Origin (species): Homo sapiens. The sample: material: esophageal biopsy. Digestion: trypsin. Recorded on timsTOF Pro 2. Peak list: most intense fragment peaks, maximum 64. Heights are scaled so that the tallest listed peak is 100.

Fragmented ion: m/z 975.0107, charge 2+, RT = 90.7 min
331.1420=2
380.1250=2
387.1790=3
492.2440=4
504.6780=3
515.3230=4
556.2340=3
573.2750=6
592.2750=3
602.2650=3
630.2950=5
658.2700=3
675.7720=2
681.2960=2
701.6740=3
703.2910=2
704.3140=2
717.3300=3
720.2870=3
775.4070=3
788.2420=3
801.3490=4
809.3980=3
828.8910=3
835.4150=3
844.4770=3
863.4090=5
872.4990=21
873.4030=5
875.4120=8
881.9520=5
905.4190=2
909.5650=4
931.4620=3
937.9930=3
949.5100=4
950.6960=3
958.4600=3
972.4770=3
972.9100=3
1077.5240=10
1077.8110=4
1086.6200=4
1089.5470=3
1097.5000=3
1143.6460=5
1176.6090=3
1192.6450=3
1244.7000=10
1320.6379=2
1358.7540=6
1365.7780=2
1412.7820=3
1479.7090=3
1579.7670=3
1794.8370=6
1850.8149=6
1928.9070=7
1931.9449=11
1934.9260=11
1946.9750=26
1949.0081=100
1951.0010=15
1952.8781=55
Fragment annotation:
515.3230  y4+
872.4990  y7+ +PM[Oxidation]L
1086.6200  y9+ +IT
1143.6460  y10+ +G
1244.7000  y11+ +T
1358.7540  y13+ +GG
881.9520  y17++
863.4090  b10+
1077.5240  b12+ +IT
1365.7780  y14-CH4SO+
1412.7820  y14-NH3+
573.2750  b6-H2O+
630.2950  b7-H2O+
958.4600  b11-H2O+
1949.0081  p+
Candidate: SVGM[Dioxidation]IAGGTGITPM[Oxidation]LQVIR (35%)
Precursor neutral mass: 1948.007 Da